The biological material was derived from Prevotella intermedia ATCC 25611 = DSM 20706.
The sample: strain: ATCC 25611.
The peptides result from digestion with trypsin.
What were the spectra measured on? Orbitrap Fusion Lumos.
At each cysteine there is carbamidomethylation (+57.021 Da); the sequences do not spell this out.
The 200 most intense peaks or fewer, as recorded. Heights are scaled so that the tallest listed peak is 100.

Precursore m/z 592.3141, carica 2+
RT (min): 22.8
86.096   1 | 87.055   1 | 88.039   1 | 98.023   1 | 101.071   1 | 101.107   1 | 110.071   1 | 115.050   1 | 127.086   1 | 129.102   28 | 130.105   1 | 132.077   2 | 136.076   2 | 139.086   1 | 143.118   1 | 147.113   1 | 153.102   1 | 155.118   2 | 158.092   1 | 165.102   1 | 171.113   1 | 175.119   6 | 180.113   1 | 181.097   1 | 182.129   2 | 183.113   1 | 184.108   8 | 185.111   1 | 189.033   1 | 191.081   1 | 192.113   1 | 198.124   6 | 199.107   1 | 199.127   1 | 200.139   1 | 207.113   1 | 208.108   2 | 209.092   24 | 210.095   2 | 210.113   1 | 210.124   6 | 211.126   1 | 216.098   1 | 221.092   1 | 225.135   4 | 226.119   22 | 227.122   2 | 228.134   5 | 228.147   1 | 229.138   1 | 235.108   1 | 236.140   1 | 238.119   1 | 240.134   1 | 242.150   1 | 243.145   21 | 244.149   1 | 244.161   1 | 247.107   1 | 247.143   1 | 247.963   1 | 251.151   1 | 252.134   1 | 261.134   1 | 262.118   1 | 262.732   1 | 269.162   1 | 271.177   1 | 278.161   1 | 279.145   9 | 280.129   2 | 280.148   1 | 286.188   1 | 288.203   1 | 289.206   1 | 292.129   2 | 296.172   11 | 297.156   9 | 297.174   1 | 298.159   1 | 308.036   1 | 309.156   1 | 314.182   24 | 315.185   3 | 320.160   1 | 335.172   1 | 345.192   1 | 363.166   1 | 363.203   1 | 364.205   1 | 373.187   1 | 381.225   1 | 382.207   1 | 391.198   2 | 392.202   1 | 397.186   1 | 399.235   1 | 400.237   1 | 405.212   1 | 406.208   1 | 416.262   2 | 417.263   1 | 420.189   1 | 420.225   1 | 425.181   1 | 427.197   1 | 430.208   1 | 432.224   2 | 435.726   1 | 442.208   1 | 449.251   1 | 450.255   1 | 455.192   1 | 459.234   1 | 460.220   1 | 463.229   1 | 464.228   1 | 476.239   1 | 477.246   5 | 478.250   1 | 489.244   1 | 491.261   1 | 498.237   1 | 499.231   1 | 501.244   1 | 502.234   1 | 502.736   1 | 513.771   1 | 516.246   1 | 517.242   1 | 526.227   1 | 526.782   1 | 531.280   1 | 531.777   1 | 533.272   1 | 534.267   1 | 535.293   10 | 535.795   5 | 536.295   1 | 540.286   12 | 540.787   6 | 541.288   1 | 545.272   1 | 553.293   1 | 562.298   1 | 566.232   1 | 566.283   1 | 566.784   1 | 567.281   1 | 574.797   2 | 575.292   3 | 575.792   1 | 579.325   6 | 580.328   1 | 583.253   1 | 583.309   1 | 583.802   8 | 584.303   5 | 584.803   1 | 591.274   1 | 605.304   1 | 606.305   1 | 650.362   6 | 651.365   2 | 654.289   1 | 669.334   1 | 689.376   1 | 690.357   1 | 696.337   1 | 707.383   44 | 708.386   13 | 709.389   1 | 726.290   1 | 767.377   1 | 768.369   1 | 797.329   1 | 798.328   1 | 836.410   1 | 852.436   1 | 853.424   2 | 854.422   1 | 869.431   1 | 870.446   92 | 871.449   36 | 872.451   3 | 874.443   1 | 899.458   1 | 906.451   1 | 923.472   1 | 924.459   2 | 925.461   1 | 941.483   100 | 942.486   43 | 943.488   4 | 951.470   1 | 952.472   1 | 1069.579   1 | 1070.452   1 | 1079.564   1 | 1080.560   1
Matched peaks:
86.096 imm(L/I)
87.055 a1
101.071 imm(Q)
101.107 imm(K)
136.076 imm(Y)
158.092 y1-NH3
175.119 y1
200.139 internal KA
207.113 internal AY-CO
221.092 internal YG
225.135 b2-H2O
226.119 b2-NH3
227.122 b2-NH3 M+1
235.108 internal AY
242.150 internal QL
243.145 b2
244.149 b2 M+1
271.177 y2-NH3
286.188 a3
288.203 y2
289.206 y2 M+1
292.129 internal YQ
296.172 b3-H2O
297.156 b3-NH3
297.174 b3-H2O M+1
298.159 b3-NH3 M+1
314.182 b3
315.185 b3 M+1
363.166 internal AYQ
363.203 internal KAY
364.205 internal KAY M+1
399.235 y3-NH3
400.237 y3-NH3 M+1
405.212 internal YQL
416.262 y3
417.263 y3 M+1
420.189 internal GAYQ
420.225 internal KAYG
435.726 y7++
449.251 a4
450.255 a4 M+1
455.192 internal YGAY
459.234 b4-H2O
460.220 b4-NH3
477.246 b4
478.250 b4 M+1
517.242 b5-NH3
526.782 y9-NH3++
534.267 b5
535.293 y9++
535.795 y9++ M+1
536.295 y9++ M+2
562.298 y4-NH3
579.325 y4
580.328 y4 M+1
583.309 precursor-H2O++
583.802 precursor-NH3++
584.303 precursor-NH3++ M+1
584.803 precursor-NH3++ M+2
605.304 b6
606.305 b6 M+1
650.362 y5
651.365 y5 M+1
690.357 y6-NH3
707.383 y6
708.386 y6 M+1
709.389 y6 M+2
768.369 b7
853.424 y7-NH3
854.422 y7-NH3 M+1
870.446 y7
871.449 y7 M+1
872.451 y7 M+2
924.459 y8-NH3
925.461 y8-NH3 M+1
941.483 y8
942.486 y8 M+1
943.488 y8 M+2
1069.579 y9
Sequences that fit:
- NKAYGAYQLR (secure, 99%)
Theoretical neutral mass: 1182.6146 Da; Matched intensity: 76%; Measured neutral mass: 1182.614 Da; Residues the ladder does not order: none